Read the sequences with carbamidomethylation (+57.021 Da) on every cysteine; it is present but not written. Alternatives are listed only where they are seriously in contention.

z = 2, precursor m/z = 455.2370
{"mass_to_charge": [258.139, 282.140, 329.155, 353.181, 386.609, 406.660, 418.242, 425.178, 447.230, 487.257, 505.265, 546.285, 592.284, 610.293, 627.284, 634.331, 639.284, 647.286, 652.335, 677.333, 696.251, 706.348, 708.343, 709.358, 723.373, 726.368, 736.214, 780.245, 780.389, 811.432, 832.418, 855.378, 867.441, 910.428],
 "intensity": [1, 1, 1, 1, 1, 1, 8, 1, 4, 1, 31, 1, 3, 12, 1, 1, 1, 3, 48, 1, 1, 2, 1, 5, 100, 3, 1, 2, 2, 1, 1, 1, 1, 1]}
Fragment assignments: [(353.181, "y7-H2O²⁺"), (418.242, "y4"), (487.257, "y5-H2O"), (505.265, "y5"), (634.331, "y6-H2O"), (652.335, "y6"), (706.348, "y7-NH3"), (723.373, "y7")]
Interpretation: SVAFSVSGR (confidence 0.99)
Mods: none
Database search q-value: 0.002
Protein: Uncharacterized protein (PDIGIT_LOCUS14383, A0A9W4US69)
Protein positions: 286-294
Precursor neutral mass: 908.459 Da
Cleavage: one end was not made by the enzyme

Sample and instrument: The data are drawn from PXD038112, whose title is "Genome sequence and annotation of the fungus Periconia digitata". The sample derives from Periconia digitata. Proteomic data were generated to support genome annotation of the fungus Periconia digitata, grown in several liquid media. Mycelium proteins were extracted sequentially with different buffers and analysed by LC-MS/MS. Sample conditions: strain: Y3 (CNCM I-4278); material: mycelium. Peptides were generated by digestion with trypsin. Instrument | timsTOF Pro.